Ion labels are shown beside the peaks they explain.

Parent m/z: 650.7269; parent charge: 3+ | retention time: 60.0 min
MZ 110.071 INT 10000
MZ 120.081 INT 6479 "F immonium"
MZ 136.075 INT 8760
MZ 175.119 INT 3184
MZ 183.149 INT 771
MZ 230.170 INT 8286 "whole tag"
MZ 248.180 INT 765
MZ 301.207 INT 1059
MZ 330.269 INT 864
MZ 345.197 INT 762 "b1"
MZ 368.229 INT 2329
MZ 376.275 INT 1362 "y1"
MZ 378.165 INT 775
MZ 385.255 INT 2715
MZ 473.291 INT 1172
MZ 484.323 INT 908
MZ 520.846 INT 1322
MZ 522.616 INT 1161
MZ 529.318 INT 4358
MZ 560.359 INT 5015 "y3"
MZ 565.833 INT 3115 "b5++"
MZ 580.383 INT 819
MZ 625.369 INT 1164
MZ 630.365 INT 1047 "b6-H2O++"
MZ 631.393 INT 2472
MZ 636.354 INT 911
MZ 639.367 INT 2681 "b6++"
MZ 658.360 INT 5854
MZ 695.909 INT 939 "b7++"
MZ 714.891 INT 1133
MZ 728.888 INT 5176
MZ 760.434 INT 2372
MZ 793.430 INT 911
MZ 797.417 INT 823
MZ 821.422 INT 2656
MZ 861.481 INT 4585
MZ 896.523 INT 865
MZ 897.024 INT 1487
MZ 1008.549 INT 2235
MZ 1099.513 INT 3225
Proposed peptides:
  [TMT6plex]-DIK[TMT6plex]WEFIPSK[TMT6plex] (99%)
Modifications: a TMT 6/10/11-plex tag on the N-terminus, a TMT 6/10/11-plex tag on K3 and a TMT 6/10/11-plex tag on K10
Molecular formula: C85[13C]12H151N16[15N]3O22
Monoisotopic mass: 1949.1595 Da
Mass error: -0.3 ppm
Explained intensity: 28%
Backbone bonds with an ion: 5 of 9
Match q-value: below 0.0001
Source protein: V-type proton ATPase catalytic subunit A (Atp6v1a, P50516)
Organism: Mus musculus
Observed mass: 1949.159 Da
Stretches of unproven order: I2-E5, P8-S9
Probably mixed in: [TMT6plex]-ALDEYYDK[TMT6plex]HFTEFVPLR, charge 4, m/z 651.10; its peaks: 175.12 = y1 | 385.26 = y3 | 484.32 = y4 | 529.32 = b3 | 631.39 = y5 | 658.36 = b4 | 760.43 = y6 | 821.42 = b5 | 861.48 = y7 | 1008.55 = y8 | 1099.51 = b7

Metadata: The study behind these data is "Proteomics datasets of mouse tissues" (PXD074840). Taxon: Mus musculus. Digest: trypsin. Instrument: Orbitrap Exploris 240 (fragmentation by HCD).